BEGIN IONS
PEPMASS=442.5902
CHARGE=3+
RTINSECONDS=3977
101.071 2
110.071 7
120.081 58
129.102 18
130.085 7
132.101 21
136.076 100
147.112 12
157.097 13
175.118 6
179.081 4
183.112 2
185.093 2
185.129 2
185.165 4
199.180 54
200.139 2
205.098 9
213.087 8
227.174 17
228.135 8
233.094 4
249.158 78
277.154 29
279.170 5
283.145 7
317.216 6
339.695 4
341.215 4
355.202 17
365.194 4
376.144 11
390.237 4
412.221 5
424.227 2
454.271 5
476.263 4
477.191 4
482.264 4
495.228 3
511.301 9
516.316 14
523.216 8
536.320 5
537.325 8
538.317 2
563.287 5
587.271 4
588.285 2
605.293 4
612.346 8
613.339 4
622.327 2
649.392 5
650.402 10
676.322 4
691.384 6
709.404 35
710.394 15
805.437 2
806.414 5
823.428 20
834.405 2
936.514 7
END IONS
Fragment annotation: 110.071 [immonium H], 129.102 [y_1-H2O], 130.085 [y_1-NH3], 136.076 [immonium Y], 147.112 [y_1], 199.180 [int LI-CO], 200.139 [int IN-CO], 227.174 [int LI], 228.135 [int IN], 249.158 [a_2], 277.154 [b_2], 317.216 [y_3], 341.215 [int LIN], 355.202 [y_7 2+], 365.194 [int GHGL], 390.237 [b_3], 412.221 [y_8 2+], 454.271 [y_4], 511.301 [y_5], 612.346 [y_6], 691.384 [y_7-H2O], 709.404 [y_7], 805.437 [y_8-H2O], 806.414 [y_8-NH3], 823.428 [y_8], 936.514 [y_9]
ID: LYLINPTGHGLK - 0.99
Modified residues: none
Calculated mass: 1324.7503 Da
Explained intensity: 63%
Cleavages seen: 9 of 11
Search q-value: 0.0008
Protein's organism: Saccharomyces cerevisiae
Specificity: one end was not made by the enzyme
Residues whose order the peaks leave open: L1-Y2, G10-L11

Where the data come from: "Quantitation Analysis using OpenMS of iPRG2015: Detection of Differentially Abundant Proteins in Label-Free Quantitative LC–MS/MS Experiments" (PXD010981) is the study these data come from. The origin of the sample is Saccharomyces cerevisiae. Benchmark study testing how statistical analysis affects the detection of differentially abundant proteins in label-free LC-MS/MS. Four samples with a constant yeast tryptic digest background were spiked with six proteins at different known amounts, and each sample was analysed in three acquisitions. This project holds the OpenMS analysis exported to mzTab. Sample details: strain: S288c (ATCC 204508); material: tryptic digest of whole cells with spiked-in protein digests; spike-in mixture: sample 1. Enzyme used for proteolysis: trypsin. Fragmentation was carried out by HCD, with Q Exactive as the instrument.